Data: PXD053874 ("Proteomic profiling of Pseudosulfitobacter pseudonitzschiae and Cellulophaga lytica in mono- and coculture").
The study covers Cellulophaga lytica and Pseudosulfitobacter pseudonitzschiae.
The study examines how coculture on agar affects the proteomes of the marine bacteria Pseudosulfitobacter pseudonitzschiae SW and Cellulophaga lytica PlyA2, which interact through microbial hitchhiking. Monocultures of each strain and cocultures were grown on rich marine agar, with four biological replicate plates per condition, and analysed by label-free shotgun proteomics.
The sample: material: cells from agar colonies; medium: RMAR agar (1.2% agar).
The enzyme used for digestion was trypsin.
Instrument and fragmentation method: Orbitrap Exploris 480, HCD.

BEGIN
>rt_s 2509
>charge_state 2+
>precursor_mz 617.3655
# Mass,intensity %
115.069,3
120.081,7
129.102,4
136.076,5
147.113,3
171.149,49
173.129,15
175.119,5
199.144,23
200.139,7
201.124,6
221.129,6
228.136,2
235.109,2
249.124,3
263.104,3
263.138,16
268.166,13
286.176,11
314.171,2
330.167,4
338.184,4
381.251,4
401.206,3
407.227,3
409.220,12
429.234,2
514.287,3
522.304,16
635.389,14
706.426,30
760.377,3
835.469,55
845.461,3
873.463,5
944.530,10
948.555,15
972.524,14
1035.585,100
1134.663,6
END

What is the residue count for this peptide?
Length: 11 residues.

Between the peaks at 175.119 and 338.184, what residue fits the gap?
A difference of 163.065 is observed; it matches tyrosine (Y), residue mass 163.063.

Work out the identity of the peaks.
immonium Y (136.076) | a2 (171.149) | internal SI-CO (173.129) | y1 (175.119) | b2 (199.144) | internal SI (201.124) | internal AY (235.109) | b3-H2O (268.166) | b3 (286.176) | internal IEA (314.171) | internal SIE (330.167) | y2 (338.184) | b4-H2O (381.251) | internal SIEA (401.206) | y3 (409.220) | internal VSIE (429.234) | y4 (522.304) | y5 (635.389) | y6 (706.426) | y7 (835.469) | y8 (948.555) | y9 (1035.585) | y10 (1134.663)

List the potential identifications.
1) VVSIEALIAYR [99%]

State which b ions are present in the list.
b2 and b3.

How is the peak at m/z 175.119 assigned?
m/z 175.119 is assigned as y1, that is, the last residue (R), charge 1+.

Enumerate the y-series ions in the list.
y1, y2, y3, y4, y5, y6, y7, y8, y9 and y10.